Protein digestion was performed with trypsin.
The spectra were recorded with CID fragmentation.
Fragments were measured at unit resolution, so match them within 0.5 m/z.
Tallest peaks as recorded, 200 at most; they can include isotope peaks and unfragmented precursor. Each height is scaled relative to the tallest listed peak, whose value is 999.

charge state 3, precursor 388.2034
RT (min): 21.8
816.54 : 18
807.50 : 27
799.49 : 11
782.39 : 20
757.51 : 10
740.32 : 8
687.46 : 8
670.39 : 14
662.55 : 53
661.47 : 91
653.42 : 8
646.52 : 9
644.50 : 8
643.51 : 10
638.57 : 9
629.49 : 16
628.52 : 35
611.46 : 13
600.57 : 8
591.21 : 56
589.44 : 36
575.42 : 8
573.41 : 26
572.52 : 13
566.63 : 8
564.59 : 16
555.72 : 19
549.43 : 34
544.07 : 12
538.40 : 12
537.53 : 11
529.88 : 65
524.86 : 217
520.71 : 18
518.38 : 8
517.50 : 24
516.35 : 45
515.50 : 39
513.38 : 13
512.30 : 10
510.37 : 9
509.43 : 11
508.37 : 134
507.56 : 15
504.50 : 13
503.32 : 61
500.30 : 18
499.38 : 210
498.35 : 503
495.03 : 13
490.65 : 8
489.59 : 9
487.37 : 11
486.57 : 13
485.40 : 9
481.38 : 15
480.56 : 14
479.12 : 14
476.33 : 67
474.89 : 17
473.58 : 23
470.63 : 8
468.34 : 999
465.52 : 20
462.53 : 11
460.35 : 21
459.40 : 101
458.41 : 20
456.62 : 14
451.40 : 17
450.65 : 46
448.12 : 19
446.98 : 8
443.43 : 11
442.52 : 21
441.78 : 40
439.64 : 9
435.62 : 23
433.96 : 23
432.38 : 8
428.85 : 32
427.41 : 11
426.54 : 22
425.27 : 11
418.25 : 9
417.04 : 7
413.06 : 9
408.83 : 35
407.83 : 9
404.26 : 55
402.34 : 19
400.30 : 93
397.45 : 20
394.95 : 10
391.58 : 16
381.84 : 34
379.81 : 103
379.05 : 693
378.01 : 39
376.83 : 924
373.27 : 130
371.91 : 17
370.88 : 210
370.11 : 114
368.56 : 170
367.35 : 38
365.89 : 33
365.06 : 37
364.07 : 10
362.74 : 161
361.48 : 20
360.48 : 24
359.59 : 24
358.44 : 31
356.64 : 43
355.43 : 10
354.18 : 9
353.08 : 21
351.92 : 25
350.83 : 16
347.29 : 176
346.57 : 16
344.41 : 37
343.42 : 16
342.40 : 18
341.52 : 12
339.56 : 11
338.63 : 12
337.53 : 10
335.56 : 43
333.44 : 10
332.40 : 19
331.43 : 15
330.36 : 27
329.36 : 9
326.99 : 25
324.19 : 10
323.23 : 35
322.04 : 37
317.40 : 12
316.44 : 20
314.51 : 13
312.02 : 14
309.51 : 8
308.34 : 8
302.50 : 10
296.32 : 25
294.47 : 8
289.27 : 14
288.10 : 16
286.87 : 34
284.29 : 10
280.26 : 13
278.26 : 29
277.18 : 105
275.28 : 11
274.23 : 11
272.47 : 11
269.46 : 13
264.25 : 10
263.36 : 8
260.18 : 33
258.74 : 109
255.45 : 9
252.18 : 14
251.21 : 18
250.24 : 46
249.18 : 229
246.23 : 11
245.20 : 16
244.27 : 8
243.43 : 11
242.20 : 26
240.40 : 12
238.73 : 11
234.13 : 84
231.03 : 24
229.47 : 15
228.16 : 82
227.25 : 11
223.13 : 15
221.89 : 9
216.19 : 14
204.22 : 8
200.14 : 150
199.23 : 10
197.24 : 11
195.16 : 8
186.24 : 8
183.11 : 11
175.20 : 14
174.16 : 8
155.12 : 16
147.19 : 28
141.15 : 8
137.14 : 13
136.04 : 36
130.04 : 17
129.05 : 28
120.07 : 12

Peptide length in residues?
It has 10 residues.

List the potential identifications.
NIKSEDEISK - high, 99%

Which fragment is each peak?
147.19,y1
200.14,a2
228.16,b2
234.13,y2
347.29,y3
459.40,y8-H2O^2 or y4-NH3
468.34,y8^2
476.33,y4
524.86,y9^2
807.50,y7

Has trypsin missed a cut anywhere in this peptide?
No cut occurred after K3, so the count is 1.

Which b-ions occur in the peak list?
b2.

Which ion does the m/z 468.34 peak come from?
The ion y8^2 accounts for m/z 468.34: the last 8 residues (KSEDEISK), charge 2+.